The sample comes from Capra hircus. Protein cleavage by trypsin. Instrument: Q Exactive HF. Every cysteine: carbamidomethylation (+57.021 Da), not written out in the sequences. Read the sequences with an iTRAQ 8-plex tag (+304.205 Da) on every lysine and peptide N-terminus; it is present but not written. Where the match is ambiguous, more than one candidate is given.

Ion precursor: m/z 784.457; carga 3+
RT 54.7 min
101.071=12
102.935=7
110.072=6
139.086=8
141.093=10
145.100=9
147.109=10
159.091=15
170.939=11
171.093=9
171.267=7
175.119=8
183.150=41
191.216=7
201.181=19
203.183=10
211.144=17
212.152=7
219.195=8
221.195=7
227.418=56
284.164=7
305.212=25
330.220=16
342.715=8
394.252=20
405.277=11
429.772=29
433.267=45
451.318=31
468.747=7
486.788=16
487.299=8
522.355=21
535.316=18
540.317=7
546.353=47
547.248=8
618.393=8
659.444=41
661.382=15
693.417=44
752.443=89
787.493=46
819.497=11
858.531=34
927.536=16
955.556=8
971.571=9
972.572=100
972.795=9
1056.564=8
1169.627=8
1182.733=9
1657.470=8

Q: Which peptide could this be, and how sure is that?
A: QLLQANPILESFGNAK
Estimated probability: 99%

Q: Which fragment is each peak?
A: y1 451.318, y2 522.355, y4 693.417, y7 1056.564, y8 1169.627, b1 433.267, b2 546.353, b3 659.444, b4 787.493, b5 858.531, b6 972.572, b8 1182.733, b6-NH3 955.556, a1 405.277, int(PI-CO) 183.150, int(PI) 211.144, immonium Q 101.071, intact tag 305.212

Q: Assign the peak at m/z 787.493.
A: The peak at m/z 787.493 is the ion b4, which here means the first 4 residues (QLLQ), charge 1+.

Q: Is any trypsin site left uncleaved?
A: None were missed.

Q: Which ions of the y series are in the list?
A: y1, y2, y4, y7 and y8.

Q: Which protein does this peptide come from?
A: Myosin-10 (MYH10, A0A452F6C9), residues 216 to 231 (shared; other genes: 3).